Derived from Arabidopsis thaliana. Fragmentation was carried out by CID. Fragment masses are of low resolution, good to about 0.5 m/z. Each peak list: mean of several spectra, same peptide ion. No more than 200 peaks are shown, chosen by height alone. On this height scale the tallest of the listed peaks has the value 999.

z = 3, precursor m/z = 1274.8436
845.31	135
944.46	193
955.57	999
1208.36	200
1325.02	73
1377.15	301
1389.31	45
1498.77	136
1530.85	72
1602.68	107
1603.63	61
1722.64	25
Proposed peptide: [Dimethyl]-SGITDVEDVDDAERDEDS[Phospho]ES[Phospho]DVGEDPEVDVNLK[Acetyl]
Posterior probability: 40%
Peak annotations:
845.31 → b8
944.46 → b9
955.57 → y8
1325.02 → y22 2+
1377.15 → b24 2+
1498.77 → b27-H3PO4 2+
1530.85 → b14
1602.68 → y27-H2O 2+